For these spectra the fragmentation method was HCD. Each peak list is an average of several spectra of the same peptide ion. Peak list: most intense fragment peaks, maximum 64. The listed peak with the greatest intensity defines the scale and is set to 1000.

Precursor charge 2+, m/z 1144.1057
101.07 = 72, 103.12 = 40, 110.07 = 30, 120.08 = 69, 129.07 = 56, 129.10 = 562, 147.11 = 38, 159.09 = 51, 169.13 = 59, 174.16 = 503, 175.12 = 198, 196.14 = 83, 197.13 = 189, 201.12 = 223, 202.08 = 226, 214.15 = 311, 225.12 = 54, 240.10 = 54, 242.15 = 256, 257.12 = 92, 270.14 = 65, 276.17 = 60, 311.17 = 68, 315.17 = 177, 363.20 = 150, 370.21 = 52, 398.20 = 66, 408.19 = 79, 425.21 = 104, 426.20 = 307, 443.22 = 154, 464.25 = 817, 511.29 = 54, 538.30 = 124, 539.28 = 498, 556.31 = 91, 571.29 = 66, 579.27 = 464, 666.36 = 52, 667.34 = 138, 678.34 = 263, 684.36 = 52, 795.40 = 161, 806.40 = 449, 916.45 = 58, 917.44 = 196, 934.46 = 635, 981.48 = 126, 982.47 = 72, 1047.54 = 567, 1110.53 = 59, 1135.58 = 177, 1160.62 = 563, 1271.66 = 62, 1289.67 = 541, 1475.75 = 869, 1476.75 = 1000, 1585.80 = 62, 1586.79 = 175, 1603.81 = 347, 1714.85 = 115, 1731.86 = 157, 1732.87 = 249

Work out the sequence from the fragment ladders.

The neutral mass is 2286.197 Da for the 2+ precursor at m/z 1144.1057.

y series, reading in from the C-terminus, initial value water plus a proton (19.018):
y1 175.12: +156.10 = R
y2 276.17: +101.05 = T
y3 363.20: +87.03 = S
y4 464.25: +101.05 = T
y5 579.27: +115.02 = D
y6 678.34: +99.07 = V
y7 806.40: +128.06 = Q
y8 934.46: +128.06 = Q
y9 1047.54: +113.08 = L/I
y10 1160.62: +113.08 = L/I
y11 1289.67: +129.05 = E
y12 1475.75: +186.08 = W
MH+ exceeds the last y ion by 811.45, corresponding to an open gap

From these steps alone: [811.45 Da]WELLQQVDTSTR. Each L may be isoleucine.

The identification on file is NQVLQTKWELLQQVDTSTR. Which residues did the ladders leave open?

NQVLQTK weighs 811.455, for the gap of 811.45.
Its calculated mass is 2286.197 Da, and the precursor gives 2286.197.

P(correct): 90%
Next best: NQVLTQKWELLQQVDTSTR [5%]
Assigned peaks (best match): 101.07 immonium Q, 159.09 immonium W, 175.12 y1, 214.15 internal LQ-CO, 242.15 internal LQ, 257.12 internal QQ, 276.17 y2, 363.20 y3, 370.21 internal LQQ, 464.25 y4, 579.27 y5, 666.36 b6-H2O, 667.34 b6-NH3, 678.34 y6, 684.36 b6, 806.40 y7, 916.45 y8-H2O, 917.44 y8-NH3, 934.46 y8, 1047.54 y9, 1135.58 prec-NH3^2, 1160.62 y10, 1271.66 y11-H2O, 1289.67 y11, 1475.75 y12, 1476.75 y12+i